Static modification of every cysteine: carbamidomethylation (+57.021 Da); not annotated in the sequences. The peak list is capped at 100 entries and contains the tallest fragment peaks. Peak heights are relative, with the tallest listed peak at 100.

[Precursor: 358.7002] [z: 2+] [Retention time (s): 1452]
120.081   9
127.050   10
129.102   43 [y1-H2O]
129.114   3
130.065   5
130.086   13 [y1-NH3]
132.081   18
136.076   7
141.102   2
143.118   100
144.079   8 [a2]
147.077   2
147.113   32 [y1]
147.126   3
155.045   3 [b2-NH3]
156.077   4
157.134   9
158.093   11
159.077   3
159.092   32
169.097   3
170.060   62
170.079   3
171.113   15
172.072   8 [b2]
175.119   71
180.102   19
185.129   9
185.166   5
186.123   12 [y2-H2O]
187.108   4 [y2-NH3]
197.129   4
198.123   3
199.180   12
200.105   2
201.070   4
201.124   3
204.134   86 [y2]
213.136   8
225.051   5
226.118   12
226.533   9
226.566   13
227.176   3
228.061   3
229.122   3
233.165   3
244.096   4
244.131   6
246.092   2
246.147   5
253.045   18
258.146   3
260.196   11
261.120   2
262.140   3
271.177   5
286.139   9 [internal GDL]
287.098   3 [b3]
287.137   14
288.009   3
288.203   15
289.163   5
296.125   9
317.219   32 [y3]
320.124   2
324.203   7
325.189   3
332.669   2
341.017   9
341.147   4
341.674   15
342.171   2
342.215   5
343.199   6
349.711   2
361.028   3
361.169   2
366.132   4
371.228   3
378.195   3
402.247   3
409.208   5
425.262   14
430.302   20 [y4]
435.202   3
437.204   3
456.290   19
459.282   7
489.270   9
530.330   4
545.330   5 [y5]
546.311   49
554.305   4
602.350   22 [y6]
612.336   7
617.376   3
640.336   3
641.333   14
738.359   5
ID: NGDLLGK 99%
Modified residues: none
Formula: C30H53N9O11
Monoisotopic mass: 715.3865 Da
Precursor mass error: -0.8 ppm
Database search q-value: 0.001
Observed mass: 715.386 Da

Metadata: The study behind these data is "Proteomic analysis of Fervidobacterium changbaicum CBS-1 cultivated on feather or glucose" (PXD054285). The specimen is from Fervidobacterium changbaicum. Recorded for this sample: strain: CBS-1; genome: CP026721. Cleavage enzyme: trypsin. The measurements were made on Orbitrap Exploris 480.